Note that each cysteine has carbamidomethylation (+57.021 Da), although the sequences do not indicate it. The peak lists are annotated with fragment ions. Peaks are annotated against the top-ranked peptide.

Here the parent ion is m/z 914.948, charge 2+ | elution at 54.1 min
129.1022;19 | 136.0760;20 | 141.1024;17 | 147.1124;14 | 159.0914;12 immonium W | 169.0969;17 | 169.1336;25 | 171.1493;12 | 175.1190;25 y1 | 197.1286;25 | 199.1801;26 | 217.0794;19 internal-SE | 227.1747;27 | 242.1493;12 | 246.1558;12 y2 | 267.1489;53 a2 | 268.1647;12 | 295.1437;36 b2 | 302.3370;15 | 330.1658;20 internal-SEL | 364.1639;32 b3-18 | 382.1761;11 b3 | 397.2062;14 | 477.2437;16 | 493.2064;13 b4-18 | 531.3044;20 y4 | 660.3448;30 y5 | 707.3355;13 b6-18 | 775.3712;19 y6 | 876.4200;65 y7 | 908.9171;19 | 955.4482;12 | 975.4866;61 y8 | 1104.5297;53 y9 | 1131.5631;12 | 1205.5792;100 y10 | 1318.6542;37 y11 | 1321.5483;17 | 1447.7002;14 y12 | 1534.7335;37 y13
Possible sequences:
#1 FFSELTEVTDEWVAR - fairly confident, 90%
Elemental formula: C84H121N19O27
Monoisotopic mass: 1827.8679 Da
Share of listed intensity explained: 67%

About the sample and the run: The sample originates from Giardia duodenalis assemblage B. Experimental condition: strain: WBC6; material: trophozoites; genotype: wild type (untransfected); medium: modified TYI-S-33. Proteolysis was carried out with trypsin. Acquisition details: instrument Q Exactive HF, fragmentation HCD.